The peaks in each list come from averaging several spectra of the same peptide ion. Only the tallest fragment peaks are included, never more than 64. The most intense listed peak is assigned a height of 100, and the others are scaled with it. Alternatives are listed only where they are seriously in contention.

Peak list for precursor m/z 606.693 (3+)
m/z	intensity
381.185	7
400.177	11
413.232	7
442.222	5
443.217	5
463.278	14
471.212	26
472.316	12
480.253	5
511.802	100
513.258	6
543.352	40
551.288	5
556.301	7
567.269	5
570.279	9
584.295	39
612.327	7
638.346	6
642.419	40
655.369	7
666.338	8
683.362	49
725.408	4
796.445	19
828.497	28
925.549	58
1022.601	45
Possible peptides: {"AAQEAIVLPPWVALAIR": "toss-up, 50%", "AAQEAIVIPPWVALAIR": "toss-up, 50%"}
Peak assignments, taking the likeliest candidate:
mz,ion
381.185,internal-PPW
400.177,b4
413.232,internal-EAIV
442.222,internal-QEAI
443.217,a5
463.278,y8^2
471.212,b5
472.316,y4
480.253,internal-PPWV
511.802,y9^2
543.352,y5
551.288,internal-PPWVA
556.301,a6
567.269,b6-NH3
584.295,b6
642.419,y6
655.369,a7
666.338,b7-NH3
683.362,b7
796.445,b8
828.497,y7
925.549,y8
1022.601,y9

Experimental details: Source species: Zea mays. Ion dissociation was performed by CID.